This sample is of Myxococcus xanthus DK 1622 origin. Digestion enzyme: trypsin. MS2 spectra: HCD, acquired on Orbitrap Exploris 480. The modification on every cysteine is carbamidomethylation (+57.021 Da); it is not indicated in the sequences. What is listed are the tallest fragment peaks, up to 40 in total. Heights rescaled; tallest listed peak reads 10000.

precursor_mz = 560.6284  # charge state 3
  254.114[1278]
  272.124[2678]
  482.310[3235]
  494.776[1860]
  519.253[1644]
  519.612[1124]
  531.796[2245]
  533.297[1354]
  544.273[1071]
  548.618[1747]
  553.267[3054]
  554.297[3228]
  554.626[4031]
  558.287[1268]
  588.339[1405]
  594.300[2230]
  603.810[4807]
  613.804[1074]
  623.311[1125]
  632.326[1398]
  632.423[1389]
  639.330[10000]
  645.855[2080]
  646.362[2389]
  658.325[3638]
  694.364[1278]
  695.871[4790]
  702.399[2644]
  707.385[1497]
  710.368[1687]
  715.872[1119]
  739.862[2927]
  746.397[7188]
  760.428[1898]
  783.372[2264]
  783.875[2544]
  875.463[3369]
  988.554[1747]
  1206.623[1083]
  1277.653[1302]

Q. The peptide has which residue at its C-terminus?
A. Arginine, symbol R.

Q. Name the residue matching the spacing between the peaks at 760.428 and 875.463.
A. Between the peaks lies a gap of 115.035, matching aspartate (D), for which the residue mass is 115.027.

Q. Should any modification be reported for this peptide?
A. No modification to report.

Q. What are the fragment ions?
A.
  519.25 y4
  760.43 y6
  875.46 y7
  988.55 y8
  494.78 y8^2
  1206.62 y10
  603.81 y10^2
  1277.65 y11
  639.33 y11^2
  695.87 y12^2
  746.40 y13^2
  272.12 b3-H2O
  554.63 prec-H2O^3

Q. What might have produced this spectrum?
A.
  STTLASMIDKINTER: 0.99

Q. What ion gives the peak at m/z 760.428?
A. m/z 760.428, ion y6, the last 6 residues (KINTER), charge 1+.

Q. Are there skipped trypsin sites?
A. 1 left uncut: after K10.

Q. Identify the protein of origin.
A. PilT (pilT, Q6LE25), residues 138 to 152 (other genes whose proteins hold it: 2).

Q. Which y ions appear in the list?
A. y4, y6, y7, y8, y10, y11, y12 and y13.